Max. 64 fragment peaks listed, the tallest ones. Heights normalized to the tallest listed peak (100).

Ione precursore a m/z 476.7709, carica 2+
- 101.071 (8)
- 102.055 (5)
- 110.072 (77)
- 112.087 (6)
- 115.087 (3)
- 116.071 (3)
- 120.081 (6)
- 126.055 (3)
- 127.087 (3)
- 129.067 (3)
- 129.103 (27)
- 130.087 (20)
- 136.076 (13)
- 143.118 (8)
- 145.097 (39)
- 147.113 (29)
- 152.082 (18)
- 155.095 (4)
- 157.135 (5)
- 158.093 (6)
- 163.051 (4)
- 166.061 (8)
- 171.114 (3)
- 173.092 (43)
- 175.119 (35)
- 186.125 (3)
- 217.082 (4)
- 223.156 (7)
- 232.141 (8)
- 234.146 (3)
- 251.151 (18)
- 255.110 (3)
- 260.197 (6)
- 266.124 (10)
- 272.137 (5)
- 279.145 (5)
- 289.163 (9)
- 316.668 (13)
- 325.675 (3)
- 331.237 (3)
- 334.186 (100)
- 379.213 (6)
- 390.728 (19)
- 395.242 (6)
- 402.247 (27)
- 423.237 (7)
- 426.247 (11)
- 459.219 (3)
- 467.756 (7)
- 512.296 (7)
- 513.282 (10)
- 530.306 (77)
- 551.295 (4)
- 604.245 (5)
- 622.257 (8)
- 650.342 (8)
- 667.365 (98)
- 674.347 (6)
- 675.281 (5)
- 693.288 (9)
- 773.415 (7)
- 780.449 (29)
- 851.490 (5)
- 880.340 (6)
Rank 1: TAIHQLNR (confidence 99%)
Mods: none
Matched intensity: 71%
Cleavages seen: 7 of 7
Residues whose order the peaks leave open: none
Peaks accounted for:
  175.119 y1
  289.163 y2
  402.247 y3
  530.306 y4
  667.365 y5
  334.186 y5^2
  780.449 y6
  390.728 y6^2
  851.490 y7
  426.247 y7^2
  173.092 b2
  423.237 b4
  551.295 b5
  158.093 y1-NH3
  272.137 y2-NH3
  512.296 y4-H2O
  513.282 y4-NH3
  650.342 y5-NH3
  325.675 y5-NH3^2
  145.097 a2
  395.242 a4
  223.156 internal-IH-CO
  251.151 internal-IH
  266.124 internal-HQ
  101.071 imm. Q
  110.072 imm. H
  112.087 imm. R-NH3

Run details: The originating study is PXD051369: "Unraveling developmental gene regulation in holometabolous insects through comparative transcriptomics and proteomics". Sample origin: Bombyx mori. Experimental condition: material: whole animal; time: pupa, day 3 post-pupation; stage: pupa. Digestion enzyme: trypsin. Instrument: Orbitrap Exploris 480; fragmentation: HCD.